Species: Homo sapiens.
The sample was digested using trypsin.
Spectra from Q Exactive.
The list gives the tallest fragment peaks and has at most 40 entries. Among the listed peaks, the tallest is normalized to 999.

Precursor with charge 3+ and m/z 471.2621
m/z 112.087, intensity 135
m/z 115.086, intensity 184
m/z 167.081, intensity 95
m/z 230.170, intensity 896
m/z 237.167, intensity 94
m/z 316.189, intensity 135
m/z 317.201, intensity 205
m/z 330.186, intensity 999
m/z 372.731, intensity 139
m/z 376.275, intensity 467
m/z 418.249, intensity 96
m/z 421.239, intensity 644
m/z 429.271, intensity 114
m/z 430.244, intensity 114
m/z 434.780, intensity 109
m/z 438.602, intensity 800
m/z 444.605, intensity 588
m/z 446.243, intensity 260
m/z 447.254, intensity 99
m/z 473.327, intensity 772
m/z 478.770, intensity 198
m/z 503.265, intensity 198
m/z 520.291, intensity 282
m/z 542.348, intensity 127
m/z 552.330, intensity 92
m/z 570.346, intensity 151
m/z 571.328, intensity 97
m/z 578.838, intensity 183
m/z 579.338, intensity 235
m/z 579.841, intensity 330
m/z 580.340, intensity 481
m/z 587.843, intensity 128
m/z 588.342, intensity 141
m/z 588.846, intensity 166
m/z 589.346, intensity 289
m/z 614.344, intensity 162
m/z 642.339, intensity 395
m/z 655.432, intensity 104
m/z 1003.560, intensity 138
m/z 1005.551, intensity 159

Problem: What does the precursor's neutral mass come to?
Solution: The calculation (m/z − 1.00728) × 3 returns 1410.764 Da.

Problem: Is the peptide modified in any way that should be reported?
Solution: Yes. To report: a TMT 6/10/11-plex tag on the N-terminus, phosphorylation on S6 and a TMT 6/10/11-plex tag on K8.

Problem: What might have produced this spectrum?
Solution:
1. [TMT6plex]-SEGRIS[Phospho]PK[TMT6plex] (99%)

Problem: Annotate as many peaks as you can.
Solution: 112.09 -> imm(R-NH3) | 230.17 -> cleaved tag | 237.17 -> y2++ | 317.20 -> b1 | 330.19 -> b4++ | 376.28 -> y1 | 418.25 -> a2 | 421.24 -> b6-H3PO4++ | 434.78 -> y6-H3PO4++ | 438.60 -> precursor-H3PO4+++ | 446.24 -> b2 | 473.33 -> y2 | 503.27 -> b3 | 542.35 -> y3-H3PO4 | 642.34 -> b4-NH3 | 655.43 -> y4-H3PO4

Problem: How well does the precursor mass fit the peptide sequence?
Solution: That is an error of +0.5 ppm, since the calculated m/z is 471.2619.

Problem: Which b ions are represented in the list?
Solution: b1, b2, b3 and b4.

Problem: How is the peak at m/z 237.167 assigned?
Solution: That's y2++ at m/z 237.167, in other words the last 2 residues (PK), charge 2+.